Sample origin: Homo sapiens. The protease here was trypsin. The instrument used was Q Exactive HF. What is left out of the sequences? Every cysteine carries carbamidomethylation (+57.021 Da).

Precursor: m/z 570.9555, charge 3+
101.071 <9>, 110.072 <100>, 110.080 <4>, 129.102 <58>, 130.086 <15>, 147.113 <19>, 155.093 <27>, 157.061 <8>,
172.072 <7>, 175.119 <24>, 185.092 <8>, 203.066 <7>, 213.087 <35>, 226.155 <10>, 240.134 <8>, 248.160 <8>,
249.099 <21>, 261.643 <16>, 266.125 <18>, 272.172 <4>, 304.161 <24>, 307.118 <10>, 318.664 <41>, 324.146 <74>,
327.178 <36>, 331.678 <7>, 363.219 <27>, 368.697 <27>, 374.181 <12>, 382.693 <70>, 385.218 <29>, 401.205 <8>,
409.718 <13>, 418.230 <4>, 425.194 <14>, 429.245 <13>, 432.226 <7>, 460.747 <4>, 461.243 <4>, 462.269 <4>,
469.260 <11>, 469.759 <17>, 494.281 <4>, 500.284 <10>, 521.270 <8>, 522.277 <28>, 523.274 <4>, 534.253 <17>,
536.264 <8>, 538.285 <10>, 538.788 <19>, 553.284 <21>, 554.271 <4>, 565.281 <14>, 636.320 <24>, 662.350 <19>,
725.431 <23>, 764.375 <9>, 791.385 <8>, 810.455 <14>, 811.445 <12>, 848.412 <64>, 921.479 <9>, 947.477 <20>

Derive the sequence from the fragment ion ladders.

The precursor, m/z 570.9555 with charge state 3+, has neutral mass 1709.845 Da.

y series, C-terminal residue first, counted from water plus a proton (19.018):
y1 175.119: +156.101 = R
y2 304.161: +129.042 = E
y4 534.253: +230.092 = possibly E + T, or M + V
y5 662.350: +128.097 = K
y6 791.385: +129.035 = E
y7 848.412: +57.027 = G
y8 947.477: +99.065 = V
Last y -> MH+ (whole peptide): 763.37 = a gap that this step does not resolve

b series, read from the N-terminus, beginning at a proton (1.007):
b? 385.218: +384.211 = a gap that this step does not resolve
b? 522.277: +137.059 = H
b? 636.320: +114.043 = N
b? 764.375: +128.055 = Q

Combined: <gap 384.211>HNQVGEK<gap 230.092>ER. These steps give only the mass of each gap.

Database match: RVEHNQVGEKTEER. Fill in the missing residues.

- RVE: calculated 384.212, observed 384.211
- TE: calculated 230.090, observed 230.092
Its calculated mass is 1709.845 Da, and the precursor gives 1709.845.

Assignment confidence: 99%
Matched peaks:
y1	175.119
y2	304.161
y4	534.253
y5	662.350
y5^2	331.678
y6	791.385
y7	848.412
y8	947.477
b3	385.218
b4	522.277
b4^2	261.643
b5	636.320
b5^2	318.664
b6	764.375
b6^2	382.693
b7^2	432.226
b6-NH3^2	374.181
a4	494.281
p-NH3^3	565.281
imm(Q)	101.071
imm(H)	110.072